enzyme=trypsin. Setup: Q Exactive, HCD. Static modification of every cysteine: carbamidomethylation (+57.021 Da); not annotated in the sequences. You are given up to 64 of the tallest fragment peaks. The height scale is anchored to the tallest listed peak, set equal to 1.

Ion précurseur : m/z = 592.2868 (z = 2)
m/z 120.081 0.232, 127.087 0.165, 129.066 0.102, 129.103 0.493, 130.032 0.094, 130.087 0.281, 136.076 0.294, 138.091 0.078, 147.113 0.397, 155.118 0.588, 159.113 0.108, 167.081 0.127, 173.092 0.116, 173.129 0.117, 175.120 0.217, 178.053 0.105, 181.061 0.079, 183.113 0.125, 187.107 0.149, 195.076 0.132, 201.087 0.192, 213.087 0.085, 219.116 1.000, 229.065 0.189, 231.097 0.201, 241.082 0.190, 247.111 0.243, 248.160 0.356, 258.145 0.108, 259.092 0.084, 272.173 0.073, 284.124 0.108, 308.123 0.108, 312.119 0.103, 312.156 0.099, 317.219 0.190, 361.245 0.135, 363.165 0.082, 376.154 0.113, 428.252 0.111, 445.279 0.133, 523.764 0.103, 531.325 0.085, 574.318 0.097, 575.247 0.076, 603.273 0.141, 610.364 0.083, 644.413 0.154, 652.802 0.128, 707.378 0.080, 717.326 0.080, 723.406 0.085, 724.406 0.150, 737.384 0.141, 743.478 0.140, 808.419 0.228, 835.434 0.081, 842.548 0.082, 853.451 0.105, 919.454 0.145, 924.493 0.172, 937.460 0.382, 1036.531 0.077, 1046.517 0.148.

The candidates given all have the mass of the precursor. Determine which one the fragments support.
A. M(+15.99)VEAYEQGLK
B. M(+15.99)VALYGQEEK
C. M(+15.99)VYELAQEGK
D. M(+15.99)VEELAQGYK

A.

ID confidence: 0.99
Matched peaks: y1 +K = 147.113; y3 +GL = 317.219; y4 +Q = 445.279; y5 +E = 574.318; y6 +Y = 737.384; y7 +A = 808.419; y8 +E = 937.460; y9 +V = 1036.531; b2 +M(+15.99)V = 247.111; b3 +E = 376.154; y1-H2O = 129.103; y1-NH3 = 130.087; y4-NH3 = 428.252; y8-H2O = 919.454; b2-CH4SO = 183.113; b3-CH4SO = 312.156; a2 = 219.116; Y immonium = 136.076